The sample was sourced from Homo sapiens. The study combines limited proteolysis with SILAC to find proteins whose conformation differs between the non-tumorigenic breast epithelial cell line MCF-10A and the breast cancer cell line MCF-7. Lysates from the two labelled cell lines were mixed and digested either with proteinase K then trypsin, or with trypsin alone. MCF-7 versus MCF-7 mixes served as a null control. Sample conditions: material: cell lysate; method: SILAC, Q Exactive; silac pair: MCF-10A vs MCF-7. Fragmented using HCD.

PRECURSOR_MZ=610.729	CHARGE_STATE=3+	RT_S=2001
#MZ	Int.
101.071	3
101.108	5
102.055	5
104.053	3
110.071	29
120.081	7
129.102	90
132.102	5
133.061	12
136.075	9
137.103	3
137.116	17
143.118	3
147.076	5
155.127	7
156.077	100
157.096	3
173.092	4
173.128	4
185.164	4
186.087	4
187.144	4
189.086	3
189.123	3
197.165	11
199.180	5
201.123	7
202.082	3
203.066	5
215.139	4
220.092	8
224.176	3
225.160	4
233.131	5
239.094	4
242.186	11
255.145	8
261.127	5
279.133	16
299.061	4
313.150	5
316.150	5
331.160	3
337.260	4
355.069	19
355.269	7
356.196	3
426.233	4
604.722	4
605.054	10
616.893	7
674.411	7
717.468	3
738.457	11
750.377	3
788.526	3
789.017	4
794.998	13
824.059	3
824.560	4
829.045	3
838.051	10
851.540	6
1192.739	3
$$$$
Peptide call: KLIKDGLIIRKPVTVH (0.99)
Chemical formula: C85H152N24O20
Intensity explained: 45%
Backbone bonds with an ion: 8 of 15
Protein's organism: Homo sapiens
Identified fragments: y1 at 156.077, y2 at 255.145, y3 at 356.196, y11 2+ at 616.893, y12 2+ at 674.411, y13 2+ at 738.457, y14 2+ at 794.998, y15 2+ at 851.540, b2 at 242.186, b3 at 355.269, b14 2+ at 788.526, b15 2+ at 838.051, b2-H2O at 224.176, b2-NH3 at 225.160, b3-H2O at 337.260, b15-H2O 2+ at 829.045, a1 at 101.108, p-H2O 3+ at 604.722, p-NH3 3+ at 605.054, internal VT-CO at 173.128, internal VT at 201.123, imm. H at 110.071